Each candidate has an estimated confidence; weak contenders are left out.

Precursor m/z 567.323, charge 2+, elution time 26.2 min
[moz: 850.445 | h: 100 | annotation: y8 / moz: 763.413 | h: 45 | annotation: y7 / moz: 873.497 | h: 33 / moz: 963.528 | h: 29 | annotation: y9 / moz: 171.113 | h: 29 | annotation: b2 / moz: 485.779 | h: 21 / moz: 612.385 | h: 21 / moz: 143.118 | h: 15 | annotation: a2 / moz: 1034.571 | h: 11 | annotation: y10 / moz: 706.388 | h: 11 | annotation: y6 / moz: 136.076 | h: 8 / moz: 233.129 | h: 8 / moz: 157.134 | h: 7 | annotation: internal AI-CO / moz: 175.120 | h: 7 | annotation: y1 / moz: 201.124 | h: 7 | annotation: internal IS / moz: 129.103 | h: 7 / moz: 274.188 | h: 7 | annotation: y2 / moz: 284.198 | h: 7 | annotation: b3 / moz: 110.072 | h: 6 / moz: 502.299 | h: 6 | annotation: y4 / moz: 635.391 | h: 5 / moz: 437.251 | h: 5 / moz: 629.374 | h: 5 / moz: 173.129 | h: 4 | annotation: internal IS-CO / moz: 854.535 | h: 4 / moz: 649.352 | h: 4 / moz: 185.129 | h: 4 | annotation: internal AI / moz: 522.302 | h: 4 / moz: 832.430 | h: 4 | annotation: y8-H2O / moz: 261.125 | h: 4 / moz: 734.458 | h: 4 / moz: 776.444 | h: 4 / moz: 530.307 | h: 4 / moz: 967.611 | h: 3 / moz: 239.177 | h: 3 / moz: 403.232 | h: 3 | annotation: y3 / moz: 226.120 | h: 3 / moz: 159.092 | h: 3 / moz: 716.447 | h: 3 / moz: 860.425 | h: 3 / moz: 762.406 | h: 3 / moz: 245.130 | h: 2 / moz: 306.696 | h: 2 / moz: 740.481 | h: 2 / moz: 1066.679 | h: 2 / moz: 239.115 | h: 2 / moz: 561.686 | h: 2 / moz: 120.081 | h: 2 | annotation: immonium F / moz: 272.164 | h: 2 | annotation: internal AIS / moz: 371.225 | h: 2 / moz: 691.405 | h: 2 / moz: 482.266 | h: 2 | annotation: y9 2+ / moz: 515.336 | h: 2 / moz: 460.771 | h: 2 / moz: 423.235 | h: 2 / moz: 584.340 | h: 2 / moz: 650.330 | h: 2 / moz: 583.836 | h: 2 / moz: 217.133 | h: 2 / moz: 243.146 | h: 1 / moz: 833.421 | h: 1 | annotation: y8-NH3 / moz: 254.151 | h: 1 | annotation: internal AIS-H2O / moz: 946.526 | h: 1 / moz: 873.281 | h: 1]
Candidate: VAISGGFVEVR
Reliability: 0.99
Next best: nothing close
Calculated monoisotopic mass: 1132.6241 Da
Bonds covered: 9 of 10
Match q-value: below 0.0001
Neutral mass: 1132.631 Da
Further peaks fit a co-eluting peptide: HTLAVLVLNKPGVLAR [z=3] - b2 239.115, b4 423.235, y5 515.336, b5 522.302, y6 612.385, b6 635.391, b7 734.458, y7 740.481, y9 967.611, y10 1066.679

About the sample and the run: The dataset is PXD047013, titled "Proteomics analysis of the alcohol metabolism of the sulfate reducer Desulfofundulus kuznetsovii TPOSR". Origin (species): Desulfofundulus sp. TPOSR. Conditions of this sample: strain: TPOSR (DSM 110707); genome: GCF_011393055.1; material: cells; treatment: lactate (20 mM) as electron donor; time: mid-exponential phase. Enzyme: trypsin. Instrument and fragmentation method: Orbitrap Exploris 480, HCD.